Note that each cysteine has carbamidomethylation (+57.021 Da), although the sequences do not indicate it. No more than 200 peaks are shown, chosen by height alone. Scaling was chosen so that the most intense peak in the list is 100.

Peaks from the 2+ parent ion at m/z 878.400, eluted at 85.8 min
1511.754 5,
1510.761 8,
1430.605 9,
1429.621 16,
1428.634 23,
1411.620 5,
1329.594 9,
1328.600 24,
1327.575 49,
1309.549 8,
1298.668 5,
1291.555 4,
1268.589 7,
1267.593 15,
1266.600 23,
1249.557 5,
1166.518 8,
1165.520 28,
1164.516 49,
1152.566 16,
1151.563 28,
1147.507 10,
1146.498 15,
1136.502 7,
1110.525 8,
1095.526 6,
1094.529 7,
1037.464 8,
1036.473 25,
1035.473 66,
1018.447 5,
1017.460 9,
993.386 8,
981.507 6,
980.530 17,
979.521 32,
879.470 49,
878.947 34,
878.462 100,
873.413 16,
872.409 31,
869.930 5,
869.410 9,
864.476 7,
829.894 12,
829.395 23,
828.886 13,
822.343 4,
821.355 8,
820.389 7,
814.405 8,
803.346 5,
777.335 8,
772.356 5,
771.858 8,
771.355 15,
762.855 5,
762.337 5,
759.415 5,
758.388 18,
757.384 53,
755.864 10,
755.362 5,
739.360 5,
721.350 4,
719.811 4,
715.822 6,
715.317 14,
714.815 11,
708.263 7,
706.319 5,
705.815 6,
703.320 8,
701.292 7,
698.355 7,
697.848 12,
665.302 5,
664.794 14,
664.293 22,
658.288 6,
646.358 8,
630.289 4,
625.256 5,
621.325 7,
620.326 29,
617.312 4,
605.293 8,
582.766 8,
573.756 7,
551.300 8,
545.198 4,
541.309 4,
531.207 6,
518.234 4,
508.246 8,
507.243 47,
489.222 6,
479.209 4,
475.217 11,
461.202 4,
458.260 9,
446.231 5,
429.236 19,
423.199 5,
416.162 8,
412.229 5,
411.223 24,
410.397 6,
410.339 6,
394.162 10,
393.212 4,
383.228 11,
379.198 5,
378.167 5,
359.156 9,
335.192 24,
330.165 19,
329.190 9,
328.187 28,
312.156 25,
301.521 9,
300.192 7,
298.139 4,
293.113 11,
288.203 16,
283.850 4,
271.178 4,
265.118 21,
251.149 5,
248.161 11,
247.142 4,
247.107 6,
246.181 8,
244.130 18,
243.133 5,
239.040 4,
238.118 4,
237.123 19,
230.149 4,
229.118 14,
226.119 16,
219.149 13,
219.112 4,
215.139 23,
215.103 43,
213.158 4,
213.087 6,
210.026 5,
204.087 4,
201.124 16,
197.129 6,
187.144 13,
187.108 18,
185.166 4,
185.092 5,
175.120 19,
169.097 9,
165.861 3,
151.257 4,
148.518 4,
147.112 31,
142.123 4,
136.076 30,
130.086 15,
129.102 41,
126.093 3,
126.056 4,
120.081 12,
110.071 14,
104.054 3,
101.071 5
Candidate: unidentified
Neutral mass: 1754.785 Da

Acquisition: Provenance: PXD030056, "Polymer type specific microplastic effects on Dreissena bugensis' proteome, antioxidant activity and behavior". Sample origin: Dreissena rostriformis bugensis. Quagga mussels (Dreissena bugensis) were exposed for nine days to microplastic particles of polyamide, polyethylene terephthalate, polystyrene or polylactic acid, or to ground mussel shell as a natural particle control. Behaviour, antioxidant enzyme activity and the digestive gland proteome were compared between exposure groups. Protein digestion was performed with trypsin. Recorded on Q Exactive HF-X.